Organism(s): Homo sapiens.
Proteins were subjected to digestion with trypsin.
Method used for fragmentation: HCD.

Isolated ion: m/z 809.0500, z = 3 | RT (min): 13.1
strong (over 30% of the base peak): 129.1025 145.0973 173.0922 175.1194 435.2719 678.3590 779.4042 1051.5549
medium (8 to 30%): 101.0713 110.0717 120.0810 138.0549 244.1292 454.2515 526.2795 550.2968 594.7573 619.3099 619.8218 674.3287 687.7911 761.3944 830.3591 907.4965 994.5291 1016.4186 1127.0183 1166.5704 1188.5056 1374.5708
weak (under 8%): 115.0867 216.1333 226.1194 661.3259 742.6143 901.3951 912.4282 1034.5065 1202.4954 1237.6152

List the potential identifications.
TAADKDRGEEDADGSKTQDLFR
Conf.: firm
Lower-ranked matches: none

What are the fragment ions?
imm Q: 101.07
imm F: 120.08
a(2)+: 145.10
b(2)+: 173.09
y(1)+: 175.12
a(3)+: 216.13
b(3)-H2O+: 226.12
b(3)+: 244.13
y(3)+: 435.27
y(7)++: 454.25
y(9)++: 526.28
y(4)+: 550.30
b(11)++: 594.76
y(11)++: 619.31
y(5)-NH3+: 661.33
y(5)+: 678.36
b(13)++: 687.79
y(6)-H2O+: 761.39
y(6)+: 779.40
y(7)+: 907.50
y(16)++: 912.43
y(8)+: 994.53
y(9)+: 1051.55
y(20)++: 1127.02
y(10)+: 1166.57
b(11)+: 1188.51
y(11)+: 1237.62
b(13)+: 1374.57

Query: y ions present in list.
y1, y3, y4, y5, y6, y7, y8, y9, y10, y11, y16 and y20.

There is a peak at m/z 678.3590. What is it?
The signal at m/z 678.3590 is annotated y(5)+: the last 5 residues (QDLFR), charge 1+.

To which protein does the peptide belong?
Eukaryotic translation initiation factor 4 gamma 1 (EIF4G1, Q04637), residues 741 to 762.